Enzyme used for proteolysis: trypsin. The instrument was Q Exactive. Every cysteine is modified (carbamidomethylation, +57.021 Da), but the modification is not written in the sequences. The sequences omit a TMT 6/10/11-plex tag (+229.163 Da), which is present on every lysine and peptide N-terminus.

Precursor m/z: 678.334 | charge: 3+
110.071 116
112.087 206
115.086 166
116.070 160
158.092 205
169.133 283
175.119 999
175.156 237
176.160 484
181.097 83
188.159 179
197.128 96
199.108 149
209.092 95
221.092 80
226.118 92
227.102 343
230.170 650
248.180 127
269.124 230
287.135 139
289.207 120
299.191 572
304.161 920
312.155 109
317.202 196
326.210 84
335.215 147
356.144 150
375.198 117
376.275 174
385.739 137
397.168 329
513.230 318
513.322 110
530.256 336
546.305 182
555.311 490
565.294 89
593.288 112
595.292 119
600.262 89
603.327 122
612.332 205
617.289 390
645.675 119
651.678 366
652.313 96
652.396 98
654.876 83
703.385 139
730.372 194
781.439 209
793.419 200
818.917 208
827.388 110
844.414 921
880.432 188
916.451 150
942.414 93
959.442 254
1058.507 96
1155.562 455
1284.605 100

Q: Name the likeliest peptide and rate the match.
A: S[Phospho]PVREPVDNLSPEER
Estimated confidence: 0.99

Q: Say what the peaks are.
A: 112.087 is imm. R-NH3; 158.092 is y1-NH3; 169.133 is int. PV-CO; 175.119 is y1; 197.128 is int. PV; 199.108 is int. EP-CO; 209.092 is int. EP-H2O; 227.102 is int. EP; 230.170 is whole tag; 287.135 is y2-NH3; 304.161 is y2; 312.155 is int. PVD; 326.210 is b4-H3PO4^2; 356.144 is int. PEE; 375.198 is b4^2; 397.168 is b1; 513.230 is y4-NH3; 530.256 is y4; 546.305 is b8-H3PO4^2; 565.294 is a3; 593.288 is b3; 595.292 is b8^2; 600.262 is y5-NH3; 603.327 is b9-H3PO4^2; 617.289 is y5; 645.675 is prec-H3PO4^3; 652.313 is b9^2; 703.385 is b11-H3PO4^2; 730.372 is y6; 818.917 is y14^2; 827.388 is y7-NH3; 844.414 is y7; 942.414 is y8-NH3; 959.442 is y8; 1058.507 is y9; 1155.562 is y10; 1284.605 is y11

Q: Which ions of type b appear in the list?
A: b1, b3, b4, b8 and b9.

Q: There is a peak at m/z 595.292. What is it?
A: m/z 595.292 = b8^2; the first 8 residues (SPVREPVD), charge 2+.